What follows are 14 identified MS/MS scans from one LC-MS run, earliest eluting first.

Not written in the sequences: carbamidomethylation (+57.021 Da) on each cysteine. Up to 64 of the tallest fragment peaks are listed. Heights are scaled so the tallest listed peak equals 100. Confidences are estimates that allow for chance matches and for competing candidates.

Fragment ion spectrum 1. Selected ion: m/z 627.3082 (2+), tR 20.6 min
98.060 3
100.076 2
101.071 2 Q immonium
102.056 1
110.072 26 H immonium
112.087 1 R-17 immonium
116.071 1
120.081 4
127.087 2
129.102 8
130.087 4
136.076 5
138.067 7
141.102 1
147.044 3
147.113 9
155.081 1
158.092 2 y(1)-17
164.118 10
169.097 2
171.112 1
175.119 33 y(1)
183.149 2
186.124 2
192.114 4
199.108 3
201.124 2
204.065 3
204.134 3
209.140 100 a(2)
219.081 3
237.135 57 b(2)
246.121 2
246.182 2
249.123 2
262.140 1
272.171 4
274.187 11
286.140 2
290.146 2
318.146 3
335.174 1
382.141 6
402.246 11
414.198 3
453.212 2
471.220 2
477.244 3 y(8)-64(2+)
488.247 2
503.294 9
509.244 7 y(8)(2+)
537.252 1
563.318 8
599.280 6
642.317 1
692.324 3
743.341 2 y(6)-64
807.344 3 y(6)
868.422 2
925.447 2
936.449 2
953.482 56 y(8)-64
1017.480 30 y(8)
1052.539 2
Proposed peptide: HVPLDQM[Oxidation]QNR (90%)
Formula: C51H84N18O17S

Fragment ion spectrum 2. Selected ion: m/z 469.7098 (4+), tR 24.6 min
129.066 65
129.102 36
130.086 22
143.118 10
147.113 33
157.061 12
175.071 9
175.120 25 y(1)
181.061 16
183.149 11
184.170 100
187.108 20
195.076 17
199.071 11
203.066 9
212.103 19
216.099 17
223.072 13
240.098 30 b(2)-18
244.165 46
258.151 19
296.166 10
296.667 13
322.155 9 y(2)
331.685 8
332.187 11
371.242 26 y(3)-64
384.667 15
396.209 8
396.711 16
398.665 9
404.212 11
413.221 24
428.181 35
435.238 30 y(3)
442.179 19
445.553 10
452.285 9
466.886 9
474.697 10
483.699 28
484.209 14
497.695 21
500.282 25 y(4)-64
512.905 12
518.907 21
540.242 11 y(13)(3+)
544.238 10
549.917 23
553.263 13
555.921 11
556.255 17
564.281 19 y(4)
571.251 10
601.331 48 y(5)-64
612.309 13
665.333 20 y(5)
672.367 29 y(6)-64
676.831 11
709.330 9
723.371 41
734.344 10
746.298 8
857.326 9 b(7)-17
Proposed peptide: EQSDEEREHATELM[Oxidation]R (90%)
Formula: C73H118N24O32S

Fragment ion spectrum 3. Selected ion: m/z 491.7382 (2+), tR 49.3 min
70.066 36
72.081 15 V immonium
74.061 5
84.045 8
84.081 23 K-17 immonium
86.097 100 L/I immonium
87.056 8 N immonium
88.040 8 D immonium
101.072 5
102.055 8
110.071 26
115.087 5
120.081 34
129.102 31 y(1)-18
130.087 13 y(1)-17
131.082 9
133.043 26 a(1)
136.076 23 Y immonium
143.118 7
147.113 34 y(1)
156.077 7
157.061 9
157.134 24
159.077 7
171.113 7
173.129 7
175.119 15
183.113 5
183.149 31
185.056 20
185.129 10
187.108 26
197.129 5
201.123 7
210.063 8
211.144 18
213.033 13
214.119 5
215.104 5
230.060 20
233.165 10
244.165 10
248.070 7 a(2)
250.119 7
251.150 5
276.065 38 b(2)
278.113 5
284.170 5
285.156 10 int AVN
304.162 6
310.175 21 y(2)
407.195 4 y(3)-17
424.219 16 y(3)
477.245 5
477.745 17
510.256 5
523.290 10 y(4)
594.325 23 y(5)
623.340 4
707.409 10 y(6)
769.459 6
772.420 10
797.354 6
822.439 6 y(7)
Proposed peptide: CDIAVNYK (99%)
Formula: C42H67N11O14S

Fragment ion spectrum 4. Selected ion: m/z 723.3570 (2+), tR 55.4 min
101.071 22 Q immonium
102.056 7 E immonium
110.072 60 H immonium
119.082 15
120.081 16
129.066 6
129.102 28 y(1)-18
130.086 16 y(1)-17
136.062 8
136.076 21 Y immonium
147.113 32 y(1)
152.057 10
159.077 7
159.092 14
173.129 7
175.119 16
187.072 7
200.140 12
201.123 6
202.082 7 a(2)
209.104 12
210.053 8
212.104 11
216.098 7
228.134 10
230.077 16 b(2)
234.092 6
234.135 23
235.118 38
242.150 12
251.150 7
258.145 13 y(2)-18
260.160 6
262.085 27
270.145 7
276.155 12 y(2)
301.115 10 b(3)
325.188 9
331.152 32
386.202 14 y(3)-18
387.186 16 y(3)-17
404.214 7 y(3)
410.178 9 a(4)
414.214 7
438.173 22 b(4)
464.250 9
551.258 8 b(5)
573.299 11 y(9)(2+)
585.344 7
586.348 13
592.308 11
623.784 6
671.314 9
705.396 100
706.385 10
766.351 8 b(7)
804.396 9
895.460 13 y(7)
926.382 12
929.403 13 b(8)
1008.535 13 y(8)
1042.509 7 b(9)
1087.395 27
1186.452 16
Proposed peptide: NDAHLTNYIQEK (99%)
Formula: C62H96N18O22

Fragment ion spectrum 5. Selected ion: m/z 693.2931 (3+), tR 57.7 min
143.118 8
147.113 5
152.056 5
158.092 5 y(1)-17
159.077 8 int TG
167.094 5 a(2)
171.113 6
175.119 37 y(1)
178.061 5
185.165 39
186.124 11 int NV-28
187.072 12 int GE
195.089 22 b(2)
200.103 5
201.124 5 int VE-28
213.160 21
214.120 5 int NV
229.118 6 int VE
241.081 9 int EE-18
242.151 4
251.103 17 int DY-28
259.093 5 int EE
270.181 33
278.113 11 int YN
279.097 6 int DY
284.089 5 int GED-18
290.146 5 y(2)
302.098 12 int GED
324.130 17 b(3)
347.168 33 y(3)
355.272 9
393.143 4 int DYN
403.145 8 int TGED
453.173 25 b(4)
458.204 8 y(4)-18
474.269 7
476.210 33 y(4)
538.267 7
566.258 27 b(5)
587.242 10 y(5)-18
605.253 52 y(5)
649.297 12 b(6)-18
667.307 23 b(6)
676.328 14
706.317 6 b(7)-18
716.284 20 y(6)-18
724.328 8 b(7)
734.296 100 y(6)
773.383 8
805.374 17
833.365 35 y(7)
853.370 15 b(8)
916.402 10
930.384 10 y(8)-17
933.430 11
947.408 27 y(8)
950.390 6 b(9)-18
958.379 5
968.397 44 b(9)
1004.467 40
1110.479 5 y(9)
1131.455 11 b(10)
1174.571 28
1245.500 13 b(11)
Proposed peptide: GHEELTGEDYNVEEEGDR (99%)
Formula: C84H124N24O38

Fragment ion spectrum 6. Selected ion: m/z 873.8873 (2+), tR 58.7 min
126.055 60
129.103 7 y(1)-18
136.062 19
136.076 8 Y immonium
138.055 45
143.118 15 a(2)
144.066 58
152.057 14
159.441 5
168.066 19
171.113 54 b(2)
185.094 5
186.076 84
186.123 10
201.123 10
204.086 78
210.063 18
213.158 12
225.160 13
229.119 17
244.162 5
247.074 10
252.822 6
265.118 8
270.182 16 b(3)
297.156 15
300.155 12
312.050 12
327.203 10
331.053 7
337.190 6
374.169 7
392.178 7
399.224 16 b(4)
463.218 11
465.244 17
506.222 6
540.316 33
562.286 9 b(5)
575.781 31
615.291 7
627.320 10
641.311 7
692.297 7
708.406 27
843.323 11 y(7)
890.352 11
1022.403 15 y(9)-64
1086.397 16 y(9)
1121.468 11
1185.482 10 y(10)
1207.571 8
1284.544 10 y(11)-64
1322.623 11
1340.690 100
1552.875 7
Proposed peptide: VAVEYVDQSGEEM[Oxidation]M[Oxidation]K (90%)
Formula: C72H115N17O29S2

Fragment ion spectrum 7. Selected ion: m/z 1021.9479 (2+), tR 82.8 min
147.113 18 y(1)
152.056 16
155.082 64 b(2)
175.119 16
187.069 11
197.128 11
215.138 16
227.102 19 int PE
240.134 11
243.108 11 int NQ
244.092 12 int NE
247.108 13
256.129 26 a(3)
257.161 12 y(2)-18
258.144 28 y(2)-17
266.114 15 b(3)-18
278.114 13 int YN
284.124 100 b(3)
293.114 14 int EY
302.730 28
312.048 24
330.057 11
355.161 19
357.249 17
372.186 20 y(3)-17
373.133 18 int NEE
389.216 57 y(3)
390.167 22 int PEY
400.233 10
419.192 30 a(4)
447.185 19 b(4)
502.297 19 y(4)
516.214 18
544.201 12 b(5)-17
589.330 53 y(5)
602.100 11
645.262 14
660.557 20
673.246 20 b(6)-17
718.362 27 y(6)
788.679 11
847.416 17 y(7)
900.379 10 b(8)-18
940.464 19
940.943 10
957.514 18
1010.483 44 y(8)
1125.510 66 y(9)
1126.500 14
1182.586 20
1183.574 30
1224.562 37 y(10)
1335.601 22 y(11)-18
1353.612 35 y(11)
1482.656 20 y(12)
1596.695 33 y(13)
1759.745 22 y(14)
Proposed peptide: GPEYNEEVDYEESLNQK (99%)
Formula: C87H127N21O36

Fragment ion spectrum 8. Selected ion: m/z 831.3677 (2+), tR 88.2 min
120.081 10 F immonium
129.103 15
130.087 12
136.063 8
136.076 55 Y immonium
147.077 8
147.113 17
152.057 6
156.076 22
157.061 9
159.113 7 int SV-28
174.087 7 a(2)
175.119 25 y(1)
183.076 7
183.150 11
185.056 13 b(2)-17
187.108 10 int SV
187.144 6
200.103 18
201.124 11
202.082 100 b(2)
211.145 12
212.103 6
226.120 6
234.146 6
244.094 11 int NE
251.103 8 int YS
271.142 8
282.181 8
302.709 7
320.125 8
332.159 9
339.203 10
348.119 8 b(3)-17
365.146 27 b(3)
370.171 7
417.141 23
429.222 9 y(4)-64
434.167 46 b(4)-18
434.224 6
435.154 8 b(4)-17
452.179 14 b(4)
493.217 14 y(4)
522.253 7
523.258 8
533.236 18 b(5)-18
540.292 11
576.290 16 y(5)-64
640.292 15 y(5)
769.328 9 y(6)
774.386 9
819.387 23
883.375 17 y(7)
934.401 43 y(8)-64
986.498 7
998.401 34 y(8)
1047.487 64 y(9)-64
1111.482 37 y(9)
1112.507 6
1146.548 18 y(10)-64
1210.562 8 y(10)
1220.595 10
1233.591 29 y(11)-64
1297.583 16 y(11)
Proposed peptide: SNYSVIDNEFGNM[Oxidation]R (99%)
Formula: C69H104N20O26S

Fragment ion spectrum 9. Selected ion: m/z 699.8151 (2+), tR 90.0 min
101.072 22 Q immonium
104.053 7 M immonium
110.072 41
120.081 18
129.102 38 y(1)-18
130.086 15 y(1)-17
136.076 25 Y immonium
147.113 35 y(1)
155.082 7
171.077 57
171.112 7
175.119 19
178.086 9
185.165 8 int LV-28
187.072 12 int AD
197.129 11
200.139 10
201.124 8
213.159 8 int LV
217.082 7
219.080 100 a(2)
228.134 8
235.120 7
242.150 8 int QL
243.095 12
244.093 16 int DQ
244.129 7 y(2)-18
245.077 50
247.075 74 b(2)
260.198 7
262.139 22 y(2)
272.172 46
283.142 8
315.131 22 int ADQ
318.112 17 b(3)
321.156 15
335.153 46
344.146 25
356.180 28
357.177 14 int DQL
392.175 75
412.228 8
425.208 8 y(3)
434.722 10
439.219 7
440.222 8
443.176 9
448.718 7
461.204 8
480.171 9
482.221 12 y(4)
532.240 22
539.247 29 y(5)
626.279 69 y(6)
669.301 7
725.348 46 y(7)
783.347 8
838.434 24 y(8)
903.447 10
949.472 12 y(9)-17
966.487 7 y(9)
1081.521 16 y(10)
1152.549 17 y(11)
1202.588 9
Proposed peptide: DMADQLVSGGYDK (99%)
Formula: C58H91N15O23S

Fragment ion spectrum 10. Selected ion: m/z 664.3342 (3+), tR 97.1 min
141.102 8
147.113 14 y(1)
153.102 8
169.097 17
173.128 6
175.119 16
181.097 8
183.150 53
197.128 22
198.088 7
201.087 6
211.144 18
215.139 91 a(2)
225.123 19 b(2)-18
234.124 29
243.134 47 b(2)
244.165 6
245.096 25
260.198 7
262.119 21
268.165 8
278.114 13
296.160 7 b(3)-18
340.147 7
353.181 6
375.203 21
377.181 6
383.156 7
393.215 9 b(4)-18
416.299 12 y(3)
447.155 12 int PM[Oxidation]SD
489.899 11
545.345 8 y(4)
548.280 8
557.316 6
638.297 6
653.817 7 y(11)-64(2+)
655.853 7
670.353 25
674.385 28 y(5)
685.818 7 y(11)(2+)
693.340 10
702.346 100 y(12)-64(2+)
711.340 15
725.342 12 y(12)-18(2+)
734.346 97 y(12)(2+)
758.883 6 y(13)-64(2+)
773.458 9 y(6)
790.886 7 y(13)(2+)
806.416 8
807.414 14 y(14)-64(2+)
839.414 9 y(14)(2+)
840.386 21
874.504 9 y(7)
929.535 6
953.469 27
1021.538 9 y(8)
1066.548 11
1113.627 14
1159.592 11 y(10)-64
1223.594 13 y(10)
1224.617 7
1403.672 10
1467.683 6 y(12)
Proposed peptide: ELAPLPM[Oxidation]SDM[Oxidation]TVEELRK (99%)
Formula: C84H143N21O30S2
Another precursor seems to contribute: NFIIEYGTGSAR (2+), giving 175.12 -> y(1) | 262.12 -> b(2) | 375.20 -> b(3) | 548.28 -> y(6) | 711.34 -> y(7) | 840.39 -> y(8) | 953.47 -> y(9) | 1066.55 -> y(10)

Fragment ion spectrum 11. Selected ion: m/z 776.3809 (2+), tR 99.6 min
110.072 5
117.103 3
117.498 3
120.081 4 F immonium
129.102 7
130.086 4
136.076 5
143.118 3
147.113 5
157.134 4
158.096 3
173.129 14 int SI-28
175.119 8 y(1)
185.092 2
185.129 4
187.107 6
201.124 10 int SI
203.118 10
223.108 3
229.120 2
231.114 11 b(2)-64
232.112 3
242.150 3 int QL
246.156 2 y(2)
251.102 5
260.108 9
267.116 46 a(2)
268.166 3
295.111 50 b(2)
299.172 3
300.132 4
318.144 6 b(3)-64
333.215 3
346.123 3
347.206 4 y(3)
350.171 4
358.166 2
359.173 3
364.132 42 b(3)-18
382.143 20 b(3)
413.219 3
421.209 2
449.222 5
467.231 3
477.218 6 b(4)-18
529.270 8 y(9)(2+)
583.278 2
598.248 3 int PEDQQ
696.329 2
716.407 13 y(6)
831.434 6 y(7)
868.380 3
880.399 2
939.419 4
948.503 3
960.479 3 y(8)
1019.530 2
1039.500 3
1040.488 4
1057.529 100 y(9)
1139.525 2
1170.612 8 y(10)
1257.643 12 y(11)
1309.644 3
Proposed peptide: M[Oxidation]FSIPEDQQLTAR (99%)
Formula: C66H106N18O23S
Another precursor seems to contribute: SYVAIAGEGSAITSVK (2+), giving 147.11 -> y(1) | 251.10 -> b(2) | 333.22 -> y(3) | 350.17 -> b(3) | 421.21 -> b(4) | 948.50 -> y(10)

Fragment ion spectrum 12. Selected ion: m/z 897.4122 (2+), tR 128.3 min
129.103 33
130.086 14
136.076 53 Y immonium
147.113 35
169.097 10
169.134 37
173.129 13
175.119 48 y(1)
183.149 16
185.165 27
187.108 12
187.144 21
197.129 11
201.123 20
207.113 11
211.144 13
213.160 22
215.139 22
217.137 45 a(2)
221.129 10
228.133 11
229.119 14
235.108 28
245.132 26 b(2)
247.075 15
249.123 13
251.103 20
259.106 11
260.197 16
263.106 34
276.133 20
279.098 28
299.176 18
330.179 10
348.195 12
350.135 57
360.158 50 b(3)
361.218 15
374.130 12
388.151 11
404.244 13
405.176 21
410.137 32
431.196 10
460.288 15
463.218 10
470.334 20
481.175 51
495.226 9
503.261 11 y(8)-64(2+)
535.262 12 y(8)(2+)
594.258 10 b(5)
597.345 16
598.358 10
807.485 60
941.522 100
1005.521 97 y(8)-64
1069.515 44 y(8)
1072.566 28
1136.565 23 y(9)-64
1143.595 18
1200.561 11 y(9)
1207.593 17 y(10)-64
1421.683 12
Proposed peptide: IMDYAMPYM[Oxidation]IQVM[Oxidation]R (90%)
Formula: C78H124N18O22S4

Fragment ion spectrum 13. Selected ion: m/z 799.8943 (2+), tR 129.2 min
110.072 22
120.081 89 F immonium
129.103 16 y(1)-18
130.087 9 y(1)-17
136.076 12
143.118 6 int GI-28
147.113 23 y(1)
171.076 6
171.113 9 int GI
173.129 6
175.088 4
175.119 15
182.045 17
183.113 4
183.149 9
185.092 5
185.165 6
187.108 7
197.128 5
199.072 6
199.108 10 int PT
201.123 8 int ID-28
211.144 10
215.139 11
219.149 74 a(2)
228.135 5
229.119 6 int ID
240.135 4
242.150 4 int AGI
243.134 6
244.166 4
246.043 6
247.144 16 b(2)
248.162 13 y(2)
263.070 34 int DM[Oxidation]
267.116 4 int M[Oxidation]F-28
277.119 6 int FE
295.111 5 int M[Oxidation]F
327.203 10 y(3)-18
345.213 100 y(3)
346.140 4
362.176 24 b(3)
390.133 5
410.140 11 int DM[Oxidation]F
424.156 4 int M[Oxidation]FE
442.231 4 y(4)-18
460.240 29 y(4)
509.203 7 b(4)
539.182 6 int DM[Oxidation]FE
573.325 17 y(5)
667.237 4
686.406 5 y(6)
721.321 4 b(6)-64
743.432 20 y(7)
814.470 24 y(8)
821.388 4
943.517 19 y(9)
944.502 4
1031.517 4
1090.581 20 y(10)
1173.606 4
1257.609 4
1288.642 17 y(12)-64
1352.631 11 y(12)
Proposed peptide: FVDM[Oxidation]FEAGIIDPTK (99%)
Formula: C73H111N15O23S

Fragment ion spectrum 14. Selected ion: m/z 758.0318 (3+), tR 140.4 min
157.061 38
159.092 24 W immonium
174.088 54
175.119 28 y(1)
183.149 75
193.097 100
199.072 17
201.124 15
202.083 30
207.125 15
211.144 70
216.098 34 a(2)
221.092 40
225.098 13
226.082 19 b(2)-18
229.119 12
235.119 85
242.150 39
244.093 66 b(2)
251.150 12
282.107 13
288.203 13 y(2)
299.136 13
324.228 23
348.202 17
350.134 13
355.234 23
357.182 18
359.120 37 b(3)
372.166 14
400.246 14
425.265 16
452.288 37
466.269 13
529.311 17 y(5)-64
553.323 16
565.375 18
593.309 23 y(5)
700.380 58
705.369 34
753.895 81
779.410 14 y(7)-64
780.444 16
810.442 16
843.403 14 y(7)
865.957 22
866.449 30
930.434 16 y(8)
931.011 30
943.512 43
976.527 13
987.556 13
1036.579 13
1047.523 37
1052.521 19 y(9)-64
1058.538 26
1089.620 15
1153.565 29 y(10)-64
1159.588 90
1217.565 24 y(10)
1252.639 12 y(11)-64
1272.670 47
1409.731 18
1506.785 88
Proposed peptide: NEDILFSHVTWSSYGTM[Oxidation]LR (90%)
Formula: C101H150N26O32S
Another precursor seems to contribute: NSPLLQLPHITDYNLQHLR (3+), giving 202.08 -> b(2) | 299.14 -> b(3) | 425.27 -> y(3) | 553.32 -> y(4) | 780.44 -> y(6) | 943.51 -> y(7) | 1058.54 -> y(8) | 1159.59 -> y(9) | 1272.67 -> y(10) | 1409.73 -> y(11) | 1506.79 -> y(12)

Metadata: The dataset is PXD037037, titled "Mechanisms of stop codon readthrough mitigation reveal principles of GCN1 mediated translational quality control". Species listed for the study: Caenorhabditis elegans and Homo sapiens. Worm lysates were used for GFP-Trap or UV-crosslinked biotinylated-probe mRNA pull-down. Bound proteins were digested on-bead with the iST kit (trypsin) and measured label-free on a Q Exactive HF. Digestion: trypsin. The fragmentation method was HCD, and the measurements were made on Q Exactive HF.